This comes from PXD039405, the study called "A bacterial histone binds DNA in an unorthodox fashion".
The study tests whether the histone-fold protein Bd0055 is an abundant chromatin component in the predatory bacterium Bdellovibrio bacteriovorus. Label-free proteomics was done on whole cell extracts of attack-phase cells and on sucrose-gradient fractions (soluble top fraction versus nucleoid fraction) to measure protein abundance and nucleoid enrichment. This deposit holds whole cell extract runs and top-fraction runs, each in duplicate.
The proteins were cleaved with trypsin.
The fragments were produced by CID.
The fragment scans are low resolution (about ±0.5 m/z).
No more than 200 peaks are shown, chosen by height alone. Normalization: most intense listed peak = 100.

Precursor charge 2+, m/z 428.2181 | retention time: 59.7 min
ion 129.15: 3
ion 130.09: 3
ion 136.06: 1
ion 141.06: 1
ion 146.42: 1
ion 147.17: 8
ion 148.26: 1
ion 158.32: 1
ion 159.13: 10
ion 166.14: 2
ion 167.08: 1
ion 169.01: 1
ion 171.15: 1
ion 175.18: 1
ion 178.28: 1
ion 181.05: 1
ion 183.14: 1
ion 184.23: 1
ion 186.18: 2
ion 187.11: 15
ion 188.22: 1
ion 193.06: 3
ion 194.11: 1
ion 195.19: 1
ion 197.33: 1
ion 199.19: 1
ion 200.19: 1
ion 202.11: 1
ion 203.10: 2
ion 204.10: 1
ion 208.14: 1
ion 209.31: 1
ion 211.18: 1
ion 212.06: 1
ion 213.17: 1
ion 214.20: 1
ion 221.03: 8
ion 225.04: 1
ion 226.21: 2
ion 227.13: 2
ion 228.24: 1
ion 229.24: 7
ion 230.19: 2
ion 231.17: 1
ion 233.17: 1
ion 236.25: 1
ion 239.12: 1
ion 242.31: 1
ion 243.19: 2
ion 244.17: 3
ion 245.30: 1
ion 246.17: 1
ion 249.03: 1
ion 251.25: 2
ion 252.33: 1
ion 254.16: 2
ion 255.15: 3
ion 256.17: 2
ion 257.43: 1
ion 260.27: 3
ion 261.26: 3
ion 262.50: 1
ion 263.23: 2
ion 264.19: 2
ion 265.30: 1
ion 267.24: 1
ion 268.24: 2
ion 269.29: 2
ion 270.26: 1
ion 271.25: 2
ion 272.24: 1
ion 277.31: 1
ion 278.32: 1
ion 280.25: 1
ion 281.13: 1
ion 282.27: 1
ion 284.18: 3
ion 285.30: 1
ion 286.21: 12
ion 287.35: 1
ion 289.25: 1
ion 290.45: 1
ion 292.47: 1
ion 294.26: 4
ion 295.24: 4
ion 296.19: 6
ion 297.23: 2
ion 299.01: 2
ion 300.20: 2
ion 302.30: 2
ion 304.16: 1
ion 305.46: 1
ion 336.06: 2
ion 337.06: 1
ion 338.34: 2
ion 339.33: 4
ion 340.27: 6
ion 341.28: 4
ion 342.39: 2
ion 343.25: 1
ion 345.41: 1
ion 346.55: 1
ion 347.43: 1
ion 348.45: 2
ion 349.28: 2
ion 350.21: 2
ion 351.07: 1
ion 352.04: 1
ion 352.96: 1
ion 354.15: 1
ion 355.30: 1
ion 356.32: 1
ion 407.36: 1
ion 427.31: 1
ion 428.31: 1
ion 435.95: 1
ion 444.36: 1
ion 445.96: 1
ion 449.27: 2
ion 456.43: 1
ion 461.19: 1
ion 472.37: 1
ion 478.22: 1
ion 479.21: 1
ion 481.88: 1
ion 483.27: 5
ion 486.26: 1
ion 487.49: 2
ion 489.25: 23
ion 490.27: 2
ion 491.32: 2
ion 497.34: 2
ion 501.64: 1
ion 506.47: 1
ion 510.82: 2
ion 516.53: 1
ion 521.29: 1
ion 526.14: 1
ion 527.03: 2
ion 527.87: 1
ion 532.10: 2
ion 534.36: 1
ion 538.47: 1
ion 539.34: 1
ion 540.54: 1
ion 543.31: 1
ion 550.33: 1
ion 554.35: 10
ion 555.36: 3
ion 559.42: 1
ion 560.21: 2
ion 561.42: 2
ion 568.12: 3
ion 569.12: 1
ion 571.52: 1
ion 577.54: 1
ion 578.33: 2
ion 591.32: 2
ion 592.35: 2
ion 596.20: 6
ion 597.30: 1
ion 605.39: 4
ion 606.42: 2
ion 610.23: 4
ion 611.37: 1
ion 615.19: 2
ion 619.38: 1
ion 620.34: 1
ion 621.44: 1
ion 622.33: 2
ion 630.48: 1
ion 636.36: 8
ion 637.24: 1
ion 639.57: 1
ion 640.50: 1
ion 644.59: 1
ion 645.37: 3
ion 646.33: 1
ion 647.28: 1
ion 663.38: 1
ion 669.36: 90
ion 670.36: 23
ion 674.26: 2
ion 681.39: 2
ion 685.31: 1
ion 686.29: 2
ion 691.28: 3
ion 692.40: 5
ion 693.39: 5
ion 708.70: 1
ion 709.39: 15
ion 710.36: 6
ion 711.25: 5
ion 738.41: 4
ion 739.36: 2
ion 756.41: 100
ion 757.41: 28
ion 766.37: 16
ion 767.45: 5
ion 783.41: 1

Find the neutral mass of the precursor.
Result 854.422 Da; calc: (m/z − 1.00728) × 2.

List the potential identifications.
VSDM[Oxidation]FLK 0.99

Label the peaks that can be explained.
y1-H2O 129.15, y1-NH3 130.09, y1 147.17, a2 159.13, b2 187.11, y2-NH3 243.19, y2 260.27, b3-H2O 284.18, b3 302.30, y4 554.35, y4 M+1 555.36, b5 596.20, b5 M+1 597.30, y5 669.36, y5 M+1 670.36, b6-H2O 691.28, b6 709.39, b6 M+1 710.36, y6-H2O 738.41, y6-H2O M+1 739.36, y6 756.41, y6 M+1 757.41

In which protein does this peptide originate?
Peptidase S41 (AZI85_01970, A0A150WW97, Bdellovibrio bacteriovorus), residues 252 to 258 (shared; other genes: 3).

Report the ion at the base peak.
Assignment for m/z 756.41: y6, i.e. the last 6 residues (SDMFLK), charge 1+.

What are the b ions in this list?
b2, b3, b5 and b6.

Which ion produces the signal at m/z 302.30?
That peak, m/z 302.30, is b3: the first 3 residues (VSD), charge 1+.